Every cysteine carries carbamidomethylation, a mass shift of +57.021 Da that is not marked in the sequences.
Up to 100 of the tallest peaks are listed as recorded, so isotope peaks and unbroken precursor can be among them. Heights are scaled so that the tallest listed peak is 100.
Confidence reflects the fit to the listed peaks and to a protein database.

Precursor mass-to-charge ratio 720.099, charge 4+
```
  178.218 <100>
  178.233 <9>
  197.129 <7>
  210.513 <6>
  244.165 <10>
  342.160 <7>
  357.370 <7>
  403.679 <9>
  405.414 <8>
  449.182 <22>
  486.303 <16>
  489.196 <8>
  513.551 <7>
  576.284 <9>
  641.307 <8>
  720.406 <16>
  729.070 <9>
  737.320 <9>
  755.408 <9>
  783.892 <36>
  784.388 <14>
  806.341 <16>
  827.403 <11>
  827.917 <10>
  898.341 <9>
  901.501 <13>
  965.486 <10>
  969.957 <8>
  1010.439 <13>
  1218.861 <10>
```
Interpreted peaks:
576.284 → y4
965.486 → y6 +FK[GG]
783.892 → y11++
827.403 → y12++ +S
737.320 → b6
449.182 → b7++ +C
1010.439 → b8 +L
489.196 → PFED internal
784.388 → y11++ M+1
Best hit: HEQVENCLLTSPFEDIFK[GG]QCLR
Posterior probability: 0.90
Share of listed intensity explained: 31% | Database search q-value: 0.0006 | From protein: DNA polymerase alpha subunit B (POLA2, Q14181) | Location: 386-407 | Organism: Homo sapiens

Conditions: The analysed material came from Homo sapiens. Sample conditions: strain: HEK293T; material: cells; genotype: mysterin RZ finger mutant (H4509A) overexpression; extract: K-ε-GG ubiquitin remnant peptide enrichment. The protein sample was treated with trypsin for digestion. These are HCD spectra acquired on Orbitrap Fusion Lumos.